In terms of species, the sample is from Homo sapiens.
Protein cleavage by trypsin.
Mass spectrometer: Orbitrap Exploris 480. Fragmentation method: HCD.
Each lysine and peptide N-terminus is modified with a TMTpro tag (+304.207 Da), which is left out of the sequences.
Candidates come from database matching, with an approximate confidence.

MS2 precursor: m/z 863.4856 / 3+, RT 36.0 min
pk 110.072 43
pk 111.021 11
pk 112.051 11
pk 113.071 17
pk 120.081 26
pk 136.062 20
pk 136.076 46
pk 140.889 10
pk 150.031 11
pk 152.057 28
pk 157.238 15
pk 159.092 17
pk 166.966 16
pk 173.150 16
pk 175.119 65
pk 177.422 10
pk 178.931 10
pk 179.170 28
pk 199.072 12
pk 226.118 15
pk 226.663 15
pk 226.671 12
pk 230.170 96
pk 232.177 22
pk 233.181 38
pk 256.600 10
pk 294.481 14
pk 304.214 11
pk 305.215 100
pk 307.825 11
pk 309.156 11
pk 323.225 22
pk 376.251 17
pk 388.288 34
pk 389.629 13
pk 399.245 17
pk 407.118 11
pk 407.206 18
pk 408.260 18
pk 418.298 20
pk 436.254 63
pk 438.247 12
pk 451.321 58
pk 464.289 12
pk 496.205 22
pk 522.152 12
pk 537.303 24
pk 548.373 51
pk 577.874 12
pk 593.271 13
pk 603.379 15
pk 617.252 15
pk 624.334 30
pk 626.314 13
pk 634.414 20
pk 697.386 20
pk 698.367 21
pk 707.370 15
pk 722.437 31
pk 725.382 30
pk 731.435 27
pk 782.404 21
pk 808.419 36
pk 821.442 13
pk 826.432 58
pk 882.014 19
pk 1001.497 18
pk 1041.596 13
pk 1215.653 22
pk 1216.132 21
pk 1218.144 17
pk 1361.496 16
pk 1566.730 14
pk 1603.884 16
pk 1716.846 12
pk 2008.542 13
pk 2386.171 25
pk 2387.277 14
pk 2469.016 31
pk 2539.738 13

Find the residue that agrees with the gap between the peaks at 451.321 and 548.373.
Peak-to-peak difference 97.052; matches proline (P), residue mass 97.053.

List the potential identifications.
MTSTTPPGEDIKSSPK
Reliability: almost certain

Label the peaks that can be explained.
451.321: y1 | 548.373: y2 | 722.437: y4 | 577.874: y5^2 | 634.414: y6^2 | 882.014: y11^2 | 436.254: b1 | 537.303: b2 | 624.334: b3 | 725.382: b4 | 826.432: b5 | 707.370: b4-H2O | 808.419: b5-H2O | 408.260: a1 | 697.386: a4 | 496.205: internal PPGED | 305.215: whole tag

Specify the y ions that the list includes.
y1, y2, y4, y5, y6 and y11.

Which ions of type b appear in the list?
b1, b2, b3, b4 and b5.

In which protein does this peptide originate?
Dedicator of cytokinesis protein 5 (DOCK5, Q9H7D0), residues 1408 to 1423.